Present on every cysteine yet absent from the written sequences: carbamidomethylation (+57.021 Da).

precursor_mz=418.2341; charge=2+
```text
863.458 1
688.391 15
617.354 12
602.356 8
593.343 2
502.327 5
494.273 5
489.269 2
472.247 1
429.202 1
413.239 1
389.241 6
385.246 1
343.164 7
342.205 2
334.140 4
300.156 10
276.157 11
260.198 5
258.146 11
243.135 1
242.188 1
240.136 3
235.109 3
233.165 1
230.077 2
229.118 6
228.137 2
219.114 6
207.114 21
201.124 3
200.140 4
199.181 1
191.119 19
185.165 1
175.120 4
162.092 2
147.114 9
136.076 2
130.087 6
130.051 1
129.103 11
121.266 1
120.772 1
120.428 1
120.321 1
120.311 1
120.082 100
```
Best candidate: FADLIEK - very strong
Mods: none | Molecular formula: C39H62N8O12 | Monoisotopic mass: 834.4487 Da | Error: +5.9 ppm | Backbone bonds with an ion: 6 of 6 | Neutral mass: 834.454 Da | Stretches of unproven order: none
Peak identities: [(120.08, "immonium F"), (129.10, "y1-H2O"), (130.09, "y1-NH3"), (147.11, "y1"), (191.12, "a2"), (201.12, "int(DL-CO)"), (219.11, "b2"), (229.12, "int(DL)"), (243.14, "int(IE)"), (258.15, "y2-H2O"), (276.16, "y2"), (300.16, "int(ADL)"), (334.14, "b3"), (342.21, "int(DLI)"), (389.24, "y3"), (413.24, "int(ADLI)"), (502.33, "y4"), (617.35, "y5"), (688.39, "y6")]

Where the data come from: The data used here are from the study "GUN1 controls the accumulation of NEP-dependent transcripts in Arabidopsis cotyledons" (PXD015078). The sample under study is from Arabidopsis thaliana. Soluble proteins from ground 6 DAS seedlings in HEPES buffer, short SDS-PAGE, in-gel trypsin digestion; nanoLC on a 40 cm C18 column, 60 min gradient, Q Exactive HF DDA (top 30). Recorded for this sample: strain: Col-0; genotype: wild type; material: seedlings (cotyledons); treatment: lincomycin; time: 6 days after sowing; extract: soluble protein fraction. The peptides come from proteins digested with trypsin.